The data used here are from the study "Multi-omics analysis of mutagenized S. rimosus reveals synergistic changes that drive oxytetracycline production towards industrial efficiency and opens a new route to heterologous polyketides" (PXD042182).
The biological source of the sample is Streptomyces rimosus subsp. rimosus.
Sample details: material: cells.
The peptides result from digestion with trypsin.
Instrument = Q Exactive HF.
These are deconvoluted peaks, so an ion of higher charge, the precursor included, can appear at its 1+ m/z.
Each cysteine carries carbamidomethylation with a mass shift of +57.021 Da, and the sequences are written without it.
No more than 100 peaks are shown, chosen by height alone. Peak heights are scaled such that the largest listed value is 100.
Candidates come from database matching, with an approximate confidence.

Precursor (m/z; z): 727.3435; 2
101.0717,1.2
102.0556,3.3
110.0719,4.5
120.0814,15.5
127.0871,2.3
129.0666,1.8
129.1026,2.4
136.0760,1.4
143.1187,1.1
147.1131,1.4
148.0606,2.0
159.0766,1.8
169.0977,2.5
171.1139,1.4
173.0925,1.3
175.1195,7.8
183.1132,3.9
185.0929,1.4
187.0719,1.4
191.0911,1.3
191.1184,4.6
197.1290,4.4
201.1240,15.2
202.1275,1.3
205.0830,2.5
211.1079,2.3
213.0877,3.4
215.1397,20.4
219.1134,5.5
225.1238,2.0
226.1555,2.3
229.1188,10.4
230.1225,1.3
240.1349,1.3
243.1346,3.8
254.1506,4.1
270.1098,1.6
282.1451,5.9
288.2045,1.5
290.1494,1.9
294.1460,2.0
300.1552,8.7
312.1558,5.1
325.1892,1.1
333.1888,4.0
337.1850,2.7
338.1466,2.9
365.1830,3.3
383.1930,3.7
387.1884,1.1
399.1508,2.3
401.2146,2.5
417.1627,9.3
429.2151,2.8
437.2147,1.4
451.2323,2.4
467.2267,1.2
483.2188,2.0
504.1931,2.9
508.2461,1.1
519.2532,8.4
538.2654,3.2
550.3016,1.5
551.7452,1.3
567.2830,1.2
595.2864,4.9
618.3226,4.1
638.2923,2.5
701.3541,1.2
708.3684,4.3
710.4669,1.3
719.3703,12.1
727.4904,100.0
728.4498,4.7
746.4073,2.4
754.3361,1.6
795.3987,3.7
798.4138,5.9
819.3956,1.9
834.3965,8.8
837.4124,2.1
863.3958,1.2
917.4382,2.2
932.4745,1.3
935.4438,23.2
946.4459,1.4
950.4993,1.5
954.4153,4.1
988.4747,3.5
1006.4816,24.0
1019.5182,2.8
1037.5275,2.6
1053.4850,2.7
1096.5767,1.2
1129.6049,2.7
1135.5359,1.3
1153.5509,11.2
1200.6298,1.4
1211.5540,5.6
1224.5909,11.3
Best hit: EISAVAEHISPDGE
Estimated probability: 99%
Other candidates: none
Chemical formula: C61H96N16O25; Monoisotopic mass: 1452.6733 Da; Precursor error: -0.6 ppm; Protein's organism: Streptomyces rimosus; Precursor neutral mass: 1452.672 Da; Stretches of unproven order: E1-I2, S3-A4, A6-E7, P11-D12
Assignments: 102.06 -> a1 | 110.07 -> H immonium | 148.06 -> y1 | 187.07 -> y2-H2O | 205.08 -> y2 | 215.14 -> a2 | 225.12 -> b2-H2O | 243.13 -> b2 | 270.11 -> internal-PDG | 282.15 -> internal-VAE-H2O | 300.16 -> internal-VAE | 312.16 -> b3-H2O | 338.15 -> internal-AEH | 383.19 -> b4-H2O | 399.15 -> y4-H2O | 417.16 -> y4 | 437.21 -> internal-VAEH | 451.23 -> internal-AEHI | 467.23 -> internal-EHIS | 504.19 -> y5 | 754.34 -> y7 | 819.40 -> b8-H2O | 837.41 -> b8 | 950.50 -> b9 | 954.42 -> y9 | 1019.52 -> b10-H2O | 1037.53 -> b10 | 1053.49 -> y10 | 1211.55 -> y12